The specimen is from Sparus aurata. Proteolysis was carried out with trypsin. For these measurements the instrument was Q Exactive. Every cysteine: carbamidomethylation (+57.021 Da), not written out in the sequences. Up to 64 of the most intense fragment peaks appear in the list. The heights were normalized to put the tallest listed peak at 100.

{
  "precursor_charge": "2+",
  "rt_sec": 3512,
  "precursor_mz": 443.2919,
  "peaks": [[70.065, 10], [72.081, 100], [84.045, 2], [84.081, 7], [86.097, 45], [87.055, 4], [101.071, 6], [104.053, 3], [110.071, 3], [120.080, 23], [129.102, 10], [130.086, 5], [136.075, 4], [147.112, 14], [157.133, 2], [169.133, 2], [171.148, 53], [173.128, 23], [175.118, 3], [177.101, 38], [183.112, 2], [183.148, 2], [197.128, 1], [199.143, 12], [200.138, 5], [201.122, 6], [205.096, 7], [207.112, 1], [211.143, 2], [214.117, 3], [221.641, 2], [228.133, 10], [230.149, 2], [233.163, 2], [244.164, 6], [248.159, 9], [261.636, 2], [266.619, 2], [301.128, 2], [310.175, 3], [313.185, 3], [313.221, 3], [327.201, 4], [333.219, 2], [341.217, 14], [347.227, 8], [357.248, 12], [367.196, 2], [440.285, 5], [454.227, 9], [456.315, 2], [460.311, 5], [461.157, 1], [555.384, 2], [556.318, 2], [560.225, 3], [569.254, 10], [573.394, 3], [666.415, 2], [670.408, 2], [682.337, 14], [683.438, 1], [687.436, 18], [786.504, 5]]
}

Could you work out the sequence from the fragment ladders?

Precursor m/z 443.2919 at 2+ works out to 884.569 Da neutral mass.

In the y series, reading runs from the C-terminus and begins at water plus a proton (19.018):
y1 147.112: +128.094 = K
y2 248.159: +101.047 = T
y3 347.227: +99.068 = V
y4 460.311: +113.084 = L/I
y5 573.394: +113.083 = L/I
y6 687.436: +114.042 = N
y7 786.504: +99.068 = V
Gap between the last y ion and the whole peptide (MH+): 99.07 = V

b ladder, starting at 1.007 for a proton, read from the N-terminus:
b2 199.143: +198.136 = tentatively V + V
b3 313.185: +114.042 = N

The assignment is VVNLLVTK, and calculation gives its mass as 884.570 Da. The steps do not tell L from I, so the letters chosen there are not shown by the ladders.

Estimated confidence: high, 99%
Peak labels: [(72.081, "imm(V)"), (84.081, "imm(K-NH3)"), (86.097, "imm(L/I)"), (87.055, "imm(N)"), (129.102, "y1-H2O"), (130.086, "y1-NH3"), (147.112, "y1"), (171.148, "a2"), (173.128, "internal VT-CO"), (183.112, "internal VT-H2O"), (199.143, "b2"), (200.138, "internal NL-CO"), (201.122, "internal VT"), (214.117, "internal VN"), (228.133, "internal NL"), (230.149, "y2-H2O"), (248.159, "y2"), (313.185, "b3"), (327.201, "internal VNL"), (341.217, "internal NLL"), (347.227, "y3"), (440.285, "internal VNLL"), (460.311, "y4"), (555.384, "y5-H2O"), (573.394, "y5"), (670.408, "y6-NH3"), (687.436, "y6"), (786.504, "y7")]